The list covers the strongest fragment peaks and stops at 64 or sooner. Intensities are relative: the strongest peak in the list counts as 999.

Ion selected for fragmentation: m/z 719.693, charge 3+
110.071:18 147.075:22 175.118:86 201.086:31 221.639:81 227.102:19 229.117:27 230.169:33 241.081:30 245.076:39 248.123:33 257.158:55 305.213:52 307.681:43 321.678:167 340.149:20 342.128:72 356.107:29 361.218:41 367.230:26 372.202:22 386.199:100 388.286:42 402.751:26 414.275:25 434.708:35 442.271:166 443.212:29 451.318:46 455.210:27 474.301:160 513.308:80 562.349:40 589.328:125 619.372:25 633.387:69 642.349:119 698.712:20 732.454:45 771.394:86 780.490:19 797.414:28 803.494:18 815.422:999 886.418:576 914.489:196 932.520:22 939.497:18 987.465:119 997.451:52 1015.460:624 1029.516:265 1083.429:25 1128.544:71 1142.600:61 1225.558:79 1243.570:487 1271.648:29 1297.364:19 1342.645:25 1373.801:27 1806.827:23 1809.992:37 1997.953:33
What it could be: {"[TMTpro]-HAEEDELDVPEDISVR": "99%"}
Modified residues: a TMTpro tag on the N-terminus | Calculated mass: 2156.0558 Da | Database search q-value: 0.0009 | Protein's organism: Mus musculus | Precursor neutral mass: 2156.057 Da | Order not shown by the fragments: P10-E11, S14-V15
Assigned peaks:
110.071: Imm-H
175.118: y1
201.086: internal AE
221.639: b1^2
227.102: internal PE
229.117: internal LD
245.076: internal ED
257.158: b2^2
305.213: intact tag
321.678: b3^2
342.128: internal PED
361.218: y3
386.199: b4^2
414.275: a1
434.708: b5-H2O^2
442.271: b1
455.210: internal PEDI
474.301: y4
513.308: b2
589.328: y5
642.349: b3
771.394: b4
797.414: y7-H2O
815.422: y7
886.418: b5
914.489: y8
987.465: a6
997.451: b6-H2O
1015.460: b6
1029.516: y9
1128.544: b7
1142.600: y10
1225.558: b8-H2O
1243.570: b8
1271.648: y11
1342.645: b9

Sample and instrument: Organism of origin: Mus musculus. Experimental condition: strain: C57BL/6J; genotype: wild type; mixed in run: ages 6, 15, 24 and 30 months. Proteolytic enzyme: trypsin. Measured on Orbitrap Fusion Lumos.